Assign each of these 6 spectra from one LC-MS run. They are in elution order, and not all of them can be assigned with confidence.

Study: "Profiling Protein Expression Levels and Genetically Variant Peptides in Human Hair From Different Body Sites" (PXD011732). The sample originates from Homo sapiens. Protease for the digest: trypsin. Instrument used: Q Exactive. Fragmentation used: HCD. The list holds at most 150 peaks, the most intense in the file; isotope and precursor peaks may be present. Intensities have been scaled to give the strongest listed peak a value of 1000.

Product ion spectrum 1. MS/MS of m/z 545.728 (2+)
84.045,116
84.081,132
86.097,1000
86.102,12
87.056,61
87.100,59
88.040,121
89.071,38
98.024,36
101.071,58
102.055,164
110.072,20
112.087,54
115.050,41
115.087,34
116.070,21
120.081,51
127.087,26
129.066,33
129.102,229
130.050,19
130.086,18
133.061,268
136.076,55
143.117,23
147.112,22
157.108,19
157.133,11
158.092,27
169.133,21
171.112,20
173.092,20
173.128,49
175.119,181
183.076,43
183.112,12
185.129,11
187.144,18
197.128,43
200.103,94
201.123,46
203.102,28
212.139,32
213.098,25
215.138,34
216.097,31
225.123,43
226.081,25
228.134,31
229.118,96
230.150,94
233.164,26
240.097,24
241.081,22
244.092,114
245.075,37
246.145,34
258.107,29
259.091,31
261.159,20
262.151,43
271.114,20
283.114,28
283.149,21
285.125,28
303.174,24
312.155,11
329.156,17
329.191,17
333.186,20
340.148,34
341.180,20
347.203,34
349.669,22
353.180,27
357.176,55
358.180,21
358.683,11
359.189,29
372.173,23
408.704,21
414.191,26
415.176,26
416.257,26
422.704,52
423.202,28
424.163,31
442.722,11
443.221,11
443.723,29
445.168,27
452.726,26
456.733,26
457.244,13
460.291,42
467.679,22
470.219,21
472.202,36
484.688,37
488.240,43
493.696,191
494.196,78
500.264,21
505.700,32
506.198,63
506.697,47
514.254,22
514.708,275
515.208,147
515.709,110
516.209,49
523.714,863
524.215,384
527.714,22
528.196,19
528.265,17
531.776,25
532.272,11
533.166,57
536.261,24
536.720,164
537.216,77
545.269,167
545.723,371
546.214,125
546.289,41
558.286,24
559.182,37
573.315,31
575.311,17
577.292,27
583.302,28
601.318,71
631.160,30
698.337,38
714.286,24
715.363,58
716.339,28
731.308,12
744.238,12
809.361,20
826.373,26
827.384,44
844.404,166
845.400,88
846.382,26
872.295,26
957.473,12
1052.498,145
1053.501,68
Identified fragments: y1 +R (175.12); y3 +AT (347.20); y4 +I (460.29); y5 +D (575.31); b2 +AQ (200.10); b5 +YD[Cation:Ca]D (631.16); y1-H2O (157.11); y1-NH3 (158.09); y3-H2O (329.19); y5-NH3 (558.29); b2-NH3 (183.08); precursor-H2O^2+ (536.72); precursor^2+ (545.72); immonium Q-NH3 (84.05); immonium L/I (86.10); immonium D (88.04); immonium Q (101.07); immonium R-NH3 (112.09); immonium Y (136.08); immonium L/I iso1 (87.10); precursor-H2O^2+ iso1 (537.22)
Candidates: {"AQYDDIATR + a calcium ion in place of two protons (+37.947 Da) (site open)": "doubtful, 25%"}

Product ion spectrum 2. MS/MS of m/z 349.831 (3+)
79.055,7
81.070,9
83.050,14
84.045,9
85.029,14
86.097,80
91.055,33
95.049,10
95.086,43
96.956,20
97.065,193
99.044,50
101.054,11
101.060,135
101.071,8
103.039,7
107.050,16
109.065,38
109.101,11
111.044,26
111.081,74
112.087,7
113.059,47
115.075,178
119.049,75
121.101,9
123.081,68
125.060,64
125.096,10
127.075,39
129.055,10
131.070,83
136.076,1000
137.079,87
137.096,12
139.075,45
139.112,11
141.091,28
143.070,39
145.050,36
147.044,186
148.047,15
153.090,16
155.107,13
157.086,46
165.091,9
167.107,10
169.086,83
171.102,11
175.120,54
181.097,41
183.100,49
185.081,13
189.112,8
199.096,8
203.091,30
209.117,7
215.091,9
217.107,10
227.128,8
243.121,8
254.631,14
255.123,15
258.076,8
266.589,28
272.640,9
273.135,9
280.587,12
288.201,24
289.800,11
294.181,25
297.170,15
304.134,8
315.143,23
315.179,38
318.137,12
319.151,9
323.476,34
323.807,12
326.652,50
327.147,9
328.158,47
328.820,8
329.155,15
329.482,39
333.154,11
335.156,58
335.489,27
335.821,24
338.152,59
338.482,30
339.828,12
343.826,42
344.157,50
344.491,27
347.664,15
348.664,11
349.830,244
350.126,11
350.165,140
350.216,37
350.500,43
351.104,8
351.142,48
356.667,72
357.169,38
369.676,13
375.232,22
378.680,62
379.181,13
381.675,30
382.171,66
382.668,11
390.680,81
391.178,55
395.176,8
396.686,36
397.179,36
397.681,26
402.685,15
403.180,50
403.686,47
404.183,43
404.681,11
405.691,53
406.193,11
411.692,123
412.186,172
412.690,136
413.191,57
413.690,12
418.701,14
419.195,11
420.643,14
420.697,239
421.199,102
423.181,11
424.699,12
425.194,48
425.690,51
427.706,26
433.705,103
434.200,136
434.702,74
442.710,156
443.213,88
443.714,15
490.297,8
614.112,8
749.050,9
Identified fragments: y1 +R (175.12); y2 +L (288.20); y3 +S (375.23); y5^2+ +E[Cation:Ca]L (328.16); y6^2+ +T (378.68); y7^2+ +Q (442.71); y5-H2O^2+ (319.15); y6-H2O^2+ (369.68); y7-H2O^2+ (433.71); y7-NH3^2+ (434.20); precursor-H2O^3+ (343.83); precursor-NH3^3+ (344.16); precursor^3+ (349.83); immonium Q-NH3 (84.05); immonium L/I (86.10); immonium Q (101.07); immonium R-NH3 (112.09); immonium Y (136.08); immonium Y iso1 (137.08); precursor-NH3^3+ iso1 (344.49); precursor^3+ iso1 (350.17); precursor^3+ iso2 (350.50); y6^2+ iso1 (379.18); y7-NH3^2+ iso1 (434.70); y7^2+ iso1 (443.21); y7^2+ iso2 (443.71)
Candidates: {"YQTELSLR with a calcium ion in place of two protons (+37.947 Da); the site is not settled": "doubtful, 35%"}

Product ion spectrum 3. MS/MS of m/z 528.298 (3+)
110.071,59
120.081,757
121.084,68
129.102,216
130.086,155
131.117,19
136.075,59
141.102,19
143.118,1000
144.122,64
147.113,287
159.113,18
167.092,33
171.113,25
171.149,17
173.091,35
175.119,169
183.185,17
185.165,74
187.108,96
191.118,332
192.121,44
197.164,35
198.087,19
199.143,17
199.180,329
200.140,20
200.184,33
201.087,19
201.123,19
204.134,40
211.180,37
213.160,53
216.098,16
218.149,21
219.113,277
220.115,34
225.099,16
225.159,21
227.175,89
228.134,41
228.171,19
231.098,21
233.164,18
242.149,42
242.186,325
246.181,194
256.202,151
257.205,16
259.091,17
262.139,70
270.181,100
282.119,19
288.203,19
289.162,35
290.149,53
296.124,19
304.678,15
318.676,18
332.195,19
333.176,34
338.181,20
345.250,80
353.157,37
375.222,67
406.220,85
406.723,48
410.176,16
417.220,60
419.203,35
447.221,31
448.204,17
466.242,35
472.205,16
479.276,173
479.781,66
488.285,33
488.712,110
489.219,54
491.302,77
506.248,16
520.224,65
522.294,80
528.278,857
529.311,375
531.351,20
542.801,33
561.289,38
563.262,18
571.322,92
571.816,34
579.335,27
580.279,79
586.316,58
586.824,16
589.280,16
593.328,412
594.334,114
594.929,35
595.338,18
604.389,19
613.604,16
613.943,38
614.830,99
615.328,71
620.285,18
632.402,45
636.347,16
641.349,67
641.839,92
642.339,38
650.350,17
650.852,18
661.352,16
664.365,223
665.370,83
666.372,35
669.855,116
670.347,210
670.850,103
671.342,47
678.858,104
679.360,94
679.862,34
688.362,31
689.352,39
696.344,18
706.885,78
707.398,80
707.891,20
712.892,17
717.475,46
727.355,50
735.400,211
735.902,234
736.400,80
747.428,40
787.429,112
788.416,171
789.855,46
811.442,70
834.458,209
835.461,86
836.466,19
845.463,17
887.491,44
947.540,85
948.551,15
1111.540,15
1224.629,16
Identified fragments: y1 +K (147.11); y2 +V (246.18); y3 +V (345.25); y5 +SV (531.35); y6 +T (632.40); y7 +D (747.43); y8 +S (834.46); y9 +I (947.54); y11^2+ +SH[Carbamidomethyl] (614.83); y12^2+ +Q (678.86); y13^2+ +L (735.40); b2 +IL (227.18); b5 +QSH[Carbamidomethyl] (636.35); b5^2+ (318.68); b6^2+ +I (375.22); y1-H2O (129.10); y1-NH3 (130.09); y2-H2O (228.17); y12-H2O^2+ (669.86); y12-NH3^2+ (670.35); b10-H2O^2+ (561.29); a2 (199.18); precursor-H2O^3+ (522.29); int. QSH[Carbamidomethyl] (410.18); immonium H (110.07); a2 iso1 (200.18); y11^2+ iso1 (615.33); y12-NH3^2+ iso1 (670.85); y12^2+ iso1 (679.36); y12^2+ iso2 (679.86); y13^2+ iso1 (735.90); y13^2+ iso2 (736.40); y8 iso1 (835.46); y8 iso2 (836.47); y9 iso1 (948.55)
Candidates: {"ILQSH[Carbamidomethyl]ISDTSVVVK": "leaning, 70%"}

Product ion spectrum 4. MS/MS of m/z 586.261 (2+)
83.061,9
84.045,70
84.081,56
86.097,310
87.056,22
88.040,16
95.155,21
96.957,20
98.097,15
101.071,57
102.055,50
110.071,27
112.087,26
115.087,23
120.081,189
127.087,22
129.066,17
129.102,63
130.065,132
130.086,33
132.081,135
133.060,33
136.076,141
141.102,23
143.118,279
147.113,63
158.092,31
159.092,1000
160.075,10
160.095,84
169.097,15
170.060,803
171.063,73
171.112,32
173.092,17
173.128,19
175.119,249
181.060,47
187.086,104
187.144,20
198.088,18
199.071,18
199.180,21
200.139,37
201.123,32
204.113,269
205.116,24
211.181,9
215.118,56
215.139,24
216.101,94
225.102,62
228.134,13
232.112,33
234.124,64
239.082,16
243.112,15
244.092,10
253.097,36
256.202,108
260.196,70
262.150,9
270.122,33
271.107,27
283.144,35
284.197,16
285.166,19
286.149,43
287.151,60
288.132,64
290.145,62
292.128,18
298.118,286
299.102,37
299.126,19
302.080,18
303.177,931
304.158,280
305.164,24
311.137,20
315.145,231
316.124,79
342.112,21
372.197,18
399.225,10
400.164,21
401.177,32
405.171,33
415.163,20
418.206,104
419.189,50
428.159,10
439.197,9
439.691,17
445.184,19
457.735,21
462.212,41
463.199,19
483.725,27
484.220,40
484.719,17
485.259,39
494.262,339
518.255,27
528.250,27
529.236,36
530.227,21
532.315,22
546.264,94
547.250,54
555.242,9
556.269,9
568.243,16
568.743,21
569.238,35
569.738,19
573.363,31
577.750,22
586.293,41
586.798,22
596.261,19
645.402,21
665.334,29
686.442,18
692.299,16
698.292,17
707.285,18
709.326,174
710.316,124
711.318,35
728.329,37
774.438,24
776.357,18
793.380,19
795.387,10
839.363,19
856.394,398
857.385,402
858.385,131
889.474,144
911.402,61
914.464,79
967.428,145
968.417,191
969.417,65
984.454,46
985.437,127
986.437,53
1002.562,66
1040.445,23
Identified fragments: y1 +R (175.12); y2 +Q (303.18); y3 +N[Deamidated] (418.21); y4 +Q[Deamidated] (547.25); y5 +Y (710.32); y6 +F (857.39); y7 +Q (985.44); b2 +WQ (315.15); b3 +F (462.21); y1-NH3 (158.09); y2-H2O (285.17); y2-NH3 (286.15); y3-NH3 (401.18); y4-H2O (529.24); y4-NH3 (530.23); y7-NH3 (968.42); b2-NH3 (298.12); b3-NH3 (445.18); a2 (287.15); precursor-NH3^2+ (577.75); int. N[Deamidated]Q (244.09); int. FY-CO (283.14); int. FY (311.14); int. QFY (439.20); int. QFYQ[Deamidated] (568.24); immonium Q-NH3 (84.05); immonium Q (101.07); immonium R-NH3 (112.09); immonium F (120.08); immonium Y (136.08); immonium W (159.09); immonium W iso1 (160.10); y5 iso1 (711.32); y6 iso1 (858.39); y7-NH3 iso1 (969.42); y7 iso1 (986.44)
Candidates: {"WQFYQ[Deamidated]N[Deamidated]QR": "fairly confident, 85%"}
Theoretical neutral mass: 1170.5094 Da; Source protein: Keratin, type II cuticular Hb5 (KRT85, P78386)

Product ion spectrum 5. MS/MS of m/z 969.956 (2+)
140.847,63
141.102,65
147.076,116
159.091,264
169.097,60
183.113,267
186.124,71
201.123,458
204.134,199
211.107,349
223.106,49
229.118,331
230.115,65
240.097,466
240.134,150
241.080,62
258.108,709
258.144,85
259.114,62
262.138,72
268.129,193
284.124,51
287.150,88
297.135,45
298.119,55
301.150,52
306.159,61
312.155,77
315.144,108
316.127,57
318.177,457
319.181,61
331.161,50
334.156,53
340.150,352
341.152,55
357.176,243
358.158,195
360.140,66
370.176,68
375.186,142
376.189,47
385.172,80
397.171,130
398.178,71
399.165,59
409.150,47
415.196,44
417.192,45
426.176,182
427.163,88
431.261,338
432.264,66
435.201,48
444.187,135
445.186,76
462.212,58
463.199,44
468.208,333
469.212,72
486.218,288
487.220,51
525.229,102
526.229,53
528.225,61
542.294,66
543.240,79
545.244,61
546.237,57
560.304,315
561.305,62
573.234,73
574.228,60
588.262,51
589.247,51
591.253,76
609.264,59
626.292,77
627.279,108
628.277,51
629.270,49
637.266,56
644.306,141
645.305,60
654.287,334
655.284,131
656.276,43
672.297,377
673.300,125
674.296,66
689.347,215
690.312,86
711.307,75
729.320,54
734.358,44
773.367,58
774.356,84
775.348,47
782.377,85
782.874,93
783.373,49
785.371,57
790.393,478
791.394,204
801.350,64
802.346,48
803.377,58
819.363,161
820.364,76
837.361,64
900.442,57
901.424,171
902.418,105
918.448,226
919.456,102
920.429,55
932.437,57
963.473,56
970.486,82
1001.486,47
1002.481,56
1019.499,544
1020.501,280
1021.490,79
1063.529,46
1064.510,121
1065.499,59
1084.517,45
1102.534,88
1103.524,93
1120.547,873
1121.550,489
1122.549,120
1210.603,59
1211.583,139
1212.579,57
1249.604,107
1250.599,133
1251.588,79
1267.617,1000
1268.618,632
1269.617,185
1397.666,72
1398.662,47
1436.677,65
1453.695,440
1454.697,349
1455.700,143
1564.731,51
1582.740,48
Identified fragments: nothing assigned
Candidates: no reliable match

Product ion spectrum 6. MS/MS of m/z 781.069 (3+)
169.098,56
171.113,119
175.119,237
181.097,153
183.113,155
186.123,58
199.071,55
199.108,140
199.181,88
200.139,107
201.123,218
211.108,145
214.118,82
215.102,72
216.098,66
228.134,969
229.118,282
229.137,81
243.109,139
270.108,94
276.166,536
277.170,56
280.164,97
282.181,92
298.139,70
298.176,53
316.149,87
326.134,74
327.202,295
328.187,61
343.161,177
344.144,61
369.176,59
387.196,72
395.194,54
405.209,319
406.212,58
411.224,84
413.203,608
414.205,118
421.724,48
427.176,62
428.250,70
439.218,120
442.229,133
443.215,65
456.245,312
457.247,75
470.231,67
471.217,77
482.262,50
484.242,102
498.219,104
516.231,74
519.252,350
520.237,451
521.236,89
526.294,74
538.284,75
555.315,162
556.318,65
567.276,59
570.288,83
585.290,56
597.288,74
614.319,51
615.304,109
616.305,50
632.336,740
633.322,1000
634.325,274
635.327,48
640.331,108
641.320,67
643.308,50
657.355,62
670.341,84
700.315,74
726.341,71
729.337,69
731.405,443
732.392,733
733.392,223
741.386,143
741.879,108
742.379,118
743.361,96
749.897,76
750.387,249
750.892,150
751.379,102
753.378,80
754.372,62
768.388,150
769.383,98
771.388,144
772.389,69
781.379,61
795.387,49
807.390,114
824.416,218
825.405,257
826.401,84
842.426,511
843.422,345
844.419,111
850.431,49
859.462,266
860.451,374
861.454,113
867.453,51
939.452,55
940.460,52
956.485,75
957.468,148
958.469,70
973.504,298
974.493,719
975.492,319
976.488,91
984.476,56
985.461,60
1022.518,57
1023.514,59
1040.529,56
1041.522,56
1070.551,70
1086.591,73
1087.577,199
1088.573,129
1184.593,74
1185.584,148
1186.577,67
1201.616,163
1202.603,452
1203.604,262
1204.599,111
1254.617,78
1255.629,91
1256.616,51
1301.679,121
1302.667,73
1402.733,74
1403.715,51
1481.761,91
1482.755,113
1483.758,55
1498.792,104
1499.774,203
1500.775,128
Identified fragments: y1 +R (175.12); y2 +T (276.17); y3 +E (405.21); y4 +N[Deamidated] (520.24); y5 +L (633.32); y6 +V (732.39); y7 +Q (860.45); y8 +N (974.49); y9 +L (1087.58); y10 +D (1202.60); y11 +V (1301.68); y12 +T (1402.73); y13 +P (1499.77); y13^2+ (750.39); b2 +LN (228.13); b3 +V (327.20); b4 +E (456.25); b5 +V (555.32); b6 +D (670.34); b7 +T (771.39); b8 +A (842.43); b10 +PT (1040.53); b12 +VD (1254.62); b14 +LN (1481.76); y3-H2O (387.20); y5-H2O (615.30); y7-H2O^2+ (421.72); y8-H2O (956.49); y8-NH3 (957.47); y9-NH3 (1070.55); y10-H2O (1184.59); y10-NH3 (1185.58); y13-NH3 (1482.76); y13-H2O^2+ (741.39); b2-NH3 (211.11); b4-NH3 (439.22); b5-NH3 (538.28); b7-H2O (753.38); b8-H2O (824.42); b8-NH3 (825.41); b10-H2O (1022.52); b10-NH3 (1023.51); a2 (200.14); a4 (428.25); int. AP (169.10); int. PT-CO (171.11); int. PT-H2O (181.10); int. TV-H2O (183.11); int. NV-CO (186.12); int. PT (199.11); int. TV (201.12); int. NV (214.12); int. VD (215.10); int. VE (229.12); int. NQ (243.11); int. PTV-H2O (280.16); int. VDT-H2O (298.14); int. PTV (298.18); int. VDT (316.15); int. EVD-H2O (326.13); int. VEV (328.19); int. NVE (343.16); int. EVD (344.14); int. PTVD (413.20); int. NVEV (442.23); int. VEVD (443.22); int. DLNQ (471.22); int. PTVDLN (640.33); b2 iso1 (229.14); y2 iso1 (277.17); y3 iso1 (406.21); int. PTVD iso1 (414.21); b4 iso1 (457.25); y4 iso1 (521.24); b5 iso1 (556.32); y5-H2O iso1 (616.31); y5 iso1 (634.33); y5 iso2 (635.33); y6 iso1 (733.39); y13^2+ iso1 (750.89); b7 iso1 (772.39); y7 iso1 (861.45); y8-NH3 iso1 (958.47); y8 iso1 (975.49); y8 iso2 (976.49); y9 iso1 (1088.57); y10 iso1 (1203.60); y10 iso2 (1204.60); b12 iso1 (1255.63); y13-NH3 iso1 (1483.76); y13 iso1 (1500.78)
Candidates: {"LNVEVDTAPTVDLNQVLN[Deamidated]ETR": "tentative, 60%", "LNVEVDTAPTVDLN[Deamidated]QVLNETR": "doubtful, 20%", "LNVEVDTAPTVDLNQ[Deamidated]VLNETR": "doubtful, 15%"}
These differ only in where the modification sits.
Source protein: Keratin, type I cuticular Ha4 (KRT34, O76011)